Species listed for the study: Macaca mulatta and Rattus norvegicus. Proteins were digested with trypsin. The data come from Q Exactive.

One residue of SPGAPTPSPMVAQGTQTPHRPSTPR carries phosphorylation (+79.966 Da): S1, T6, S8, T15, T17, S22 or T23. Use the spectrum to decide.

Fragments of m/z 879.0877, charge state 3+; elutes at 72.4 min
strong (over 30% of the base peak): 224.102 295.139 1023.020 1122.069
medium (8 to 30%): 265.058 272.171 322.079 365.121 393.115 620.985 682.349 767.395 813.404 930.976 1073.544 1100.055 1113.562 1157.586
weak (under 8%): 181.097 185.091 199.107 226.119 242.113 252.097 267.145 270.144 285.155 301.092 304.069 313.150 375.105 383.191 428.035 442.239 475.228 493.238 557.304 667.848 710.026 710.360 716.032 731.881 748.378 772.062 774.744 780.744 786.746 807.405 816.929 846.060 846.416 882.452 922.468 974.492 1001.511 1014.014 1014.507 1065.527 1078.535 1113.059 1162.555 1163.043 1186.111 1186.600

The residue carrying it is S1: S[Phospho]PGAPTPSPMVAQGTQTPHRPSTPR. The evidence from b2 at 265.058, b3 at 322.079 and y21++ at 1122.069 fits S1 and not T6. Putting the modification on S1 matches b3 at 322.079, y19++ at 1023.020 and y21++ at 1122.069; putting it on S8 does not. b3 at 322.079, y19++ at 1023.020 and y21++ at 1122.069 can be explained by S1 but not by T15.

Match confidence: very high, 99%
Interpreted peaks: internal-PT-H2O at 181.097; internal-PS at 185.091; internal-PT at 199.107; b3-H3PO4 at 224.102; internal-PGA at 226.119; b2 at 265.058; internal-APT at 270.144; y2 at 272.171; b4-H3PO4 at 295.139; b3-H2O at 304.069; b3 at 322.079; a4 at 365.121; b4-H2O at 375.105; internal-PTPS at 383.191; b4 at 393.115; y4-H2O at 442.239; b6-H3PO4 at 493.238; y5 at 557.304; y12++ at 667.848; y13++ at 731.881; y14++ at 767.395; y22+++ at 772.062; y15++ at 816.929; y16++ at 882.452; y17-NH3++ at 922.468; y17++ at 930.976; y18++ at 974.492; y19-H2O++ at 1014.014; y19-NH3++ at 1014.507; y19++ at 1023.020; y20++ at 1073.544; y21-H2O++ at 1113.059; y21-NH3++ at 1113.562; y21++ at 1122.069; y22++ at 1157.586